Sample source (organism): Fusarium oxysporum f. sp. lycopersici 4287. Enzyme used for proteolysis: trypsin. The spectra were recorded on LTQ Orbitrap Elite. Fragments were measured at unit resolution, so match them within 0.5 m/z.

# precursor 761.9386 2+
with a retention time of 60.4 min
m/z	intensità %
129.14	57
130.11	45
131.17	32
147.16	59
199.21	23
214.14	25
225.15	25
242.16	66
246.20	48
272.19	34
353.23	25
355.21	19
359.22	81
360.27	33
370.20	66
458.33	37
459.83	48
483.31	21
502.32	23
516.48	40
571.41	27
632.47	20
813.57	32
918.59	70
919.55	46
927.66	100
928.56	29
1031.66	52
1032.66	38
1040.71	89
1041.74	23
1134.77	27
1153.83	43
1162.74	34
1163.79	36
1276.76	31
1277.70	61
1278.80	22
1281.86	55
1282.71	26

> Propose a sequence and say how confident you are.
LQQLINNQLVSPR
Confidence in the match: 0.99

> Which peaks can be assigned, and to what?
214.14 a2
225.15 b2-NH3
242.16 b2
272.19 y2
353.23 b3-NH3
359.22 y3
370.20 b3
458.33 y4
483.31 b4
571.41 y5
632.47 y11-H2O++
813.57 y7
927.66 y8
928.56 y8 iso1
1040.71 y9
1041.74 y9 iso1
1153.83 y10
1281.86 y11
1282.71 y11 iso1